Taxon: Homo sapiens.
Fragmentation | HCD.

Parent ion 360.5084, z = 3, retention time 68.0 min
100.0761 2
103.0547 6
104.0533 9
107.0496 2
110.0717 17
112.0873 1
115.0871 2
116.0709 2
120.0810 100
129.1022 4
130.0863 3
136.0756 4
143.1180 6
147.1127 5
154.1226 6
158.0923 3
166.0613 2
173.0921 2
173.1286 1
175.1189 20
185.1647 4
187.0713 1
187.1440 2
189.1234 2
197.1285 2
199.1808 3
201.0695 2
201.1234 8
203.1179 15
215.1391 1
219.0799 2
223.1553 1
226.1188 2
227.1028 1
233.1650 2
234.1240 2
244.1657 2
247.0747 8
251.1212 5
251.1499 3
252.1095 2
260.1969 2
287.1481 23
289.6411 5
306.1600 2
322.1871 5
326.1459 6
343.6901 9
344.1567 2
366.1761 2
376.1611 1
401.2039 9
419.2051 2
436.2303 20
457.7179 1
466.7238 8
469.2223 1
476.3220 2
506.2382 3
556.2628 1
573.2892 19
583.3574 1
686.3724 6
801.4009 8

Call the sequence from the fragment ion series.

The 3+ precursor at m/z 360.5084 corresponds to a neutral mass of 1078.503 Da.

In the y series, reading runs from the C-terminus and begins at water plus a proton (19.018):
y1 175.1189: +156.1011 = R
y2 322.1871: +147.0682 = F
y3 436.2303: +114.0432 = N
y4 573.2892: +137.0589 = H
y5 686.3724: +113.0832 = L/I
y6 801.4009: +115.0285 = D
Remainder from the last y ion to MH+: 278.11 = a gap (could be D + Y, or F + M, in either order)

Combined: [gap 278.11]DLHNFR. These steps give only the mass of each gap. Mass does not tell L from I, so L stands for either.

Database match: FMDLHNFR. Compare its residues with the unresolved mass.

278.11 = FM (calculated 278.109)
Its calculated mass is 1078.502 Da, and the precursor gives 1078.503.

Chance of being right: 0.99
Fragment annotation: y1 at 175.1189; y2 at 322.1871; y3 at 436.2303; y4 at 573.2892; y4²⁺ at 287.1481; y5 at 686.3724; y5²⁺ at 343.6901; y6 at 801.4009; y6²⁺ at 401.2039; y7²⁺ at 466.7238; y1-NH3 at 158.0923; y3-NH3 at 419.2051; y4-NH3 at 556.2628; y7-H2O²⁺ at 457.7179; a2 at 251.1212; int(MD-CO) at 219.0799; int(LH-CO) at 223.1553; int(MD) at 247.0747; int(LH) at 251.1499; int(HN) at 252.1095; int(DLH) at 366.1761; imm(M) at 104.0533; imm(H) at 110.0717; imm(R-NH3) at 112.0873; imm(F) at 120.0810